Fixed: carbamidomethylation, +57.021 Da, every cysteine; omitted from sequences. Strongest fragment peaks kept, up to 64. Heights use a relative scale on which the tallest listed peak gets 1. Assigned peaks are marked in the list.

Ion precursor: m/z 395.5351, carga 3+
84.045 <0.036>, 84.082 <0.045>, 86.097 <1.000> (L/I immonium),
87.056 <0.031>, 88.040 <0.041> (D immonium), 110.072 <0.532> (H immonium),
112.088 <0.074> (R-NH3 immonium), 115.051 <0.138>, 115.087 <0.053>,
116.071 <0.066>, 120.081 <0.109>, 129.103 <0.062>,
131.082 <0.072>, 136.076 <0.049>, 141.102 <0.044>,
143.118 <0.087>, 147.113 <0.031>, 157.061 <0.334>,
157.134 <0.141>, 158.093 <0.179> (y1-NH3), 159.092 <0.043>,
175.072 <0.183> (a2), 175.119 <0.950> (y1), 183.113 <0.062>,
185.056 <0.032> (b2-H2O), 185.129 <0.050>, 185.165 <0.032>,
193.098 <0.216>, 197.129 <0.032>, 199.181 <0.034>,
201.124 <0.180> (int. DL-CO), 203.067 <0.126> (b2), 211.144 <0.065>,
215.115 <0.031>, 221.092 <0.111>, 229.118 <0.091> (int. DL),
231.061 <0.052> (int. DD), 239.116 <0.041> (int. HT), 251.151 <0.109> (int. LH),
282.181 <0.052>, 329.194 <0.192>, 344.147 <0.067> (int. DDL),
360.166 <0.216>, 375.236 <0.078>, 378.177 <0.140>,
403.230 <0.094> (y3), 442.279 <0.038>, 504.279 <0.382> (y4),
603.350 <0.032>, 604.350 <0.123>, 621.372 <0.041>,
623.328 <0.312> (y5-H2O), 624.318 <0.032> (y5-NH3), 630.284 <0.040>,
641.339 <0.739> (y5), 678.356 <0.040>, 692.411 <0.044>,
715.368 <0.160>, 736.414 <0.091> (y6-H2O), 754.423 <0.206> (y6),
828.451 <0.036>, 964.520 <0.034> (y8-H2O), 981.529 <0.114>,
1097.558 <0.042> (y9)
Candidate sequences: {"SDDLLHTLDR": "almost certain"}
Chemical formula: C49H81N15O19
Precursor mass error: +0.1 ppm
Matched intensity: 63%
Bonds covered: 7 of 9
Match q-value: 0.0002
Source protein: N-acetylglucosaminyl-diphospho-decaprenol L-rhamnosyltransferase (wbbL2, A0ABY3YWM8)

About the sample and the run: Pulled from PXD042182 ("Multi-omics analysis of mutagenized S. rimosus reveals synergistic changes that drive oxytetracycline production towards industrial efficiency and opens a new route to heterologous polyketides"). This one is from Streptomyces rimosus subsp. rimosus. The sample: material: cells. The protease here was trypsin. These spectra were measured on Q Exactive HF. Fragment m/z values are singly charged equivalents where a charge could be assigned, and as recorded otherwise.